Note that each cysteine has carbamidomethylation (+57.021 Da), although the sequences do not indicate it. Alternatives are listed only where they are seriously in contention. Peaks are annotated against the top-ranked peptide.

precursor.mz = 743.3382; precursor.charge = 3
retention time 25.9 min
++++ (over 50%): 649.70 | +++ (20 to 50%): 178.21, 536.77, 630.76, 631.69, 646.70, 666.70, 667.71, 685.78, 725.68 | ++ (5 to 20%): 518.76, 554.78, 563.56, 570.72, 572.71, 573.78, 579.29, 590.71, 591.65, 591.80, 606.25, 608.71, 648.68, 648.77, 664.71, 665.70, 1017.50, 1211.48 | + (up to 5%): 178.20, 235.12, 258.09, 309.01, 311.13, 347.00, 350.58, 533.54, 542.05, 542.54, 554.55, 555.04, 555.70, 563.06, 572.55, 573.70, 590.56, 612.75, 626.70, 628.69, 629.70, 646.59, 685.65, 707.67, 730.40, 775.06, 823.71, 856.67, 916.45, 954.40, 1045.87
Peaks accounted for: 579.29 [y5]; 606.25 [y10 2+]; 730.40 [b6]; 916.45 [b8]; 954.40 [y8]; 1017.50 [b9]; 1211.48 [y10]
Hits:
1. GKRPYQEGTPCSQCPSGYR [fairly high]
Molecular formula: C92H142N30O31S2; Mass error: +1.3 ppm; Precursor neutral mass: 2226.993 Da; Residues whose order the peaks leave open: G1-Q6, E7-G8, P10-C11, S12-C14, P15-R19

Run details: The material is from Macaca mulatta. Sample details: material: depleted plasma; health: cortical injury of primary motor cortex; time: 14 days after injury (before second infusion). Protease for the digest: trypsin. The instrument was Orbitrap Fusion Lumos, and the fragmentation method was HCD.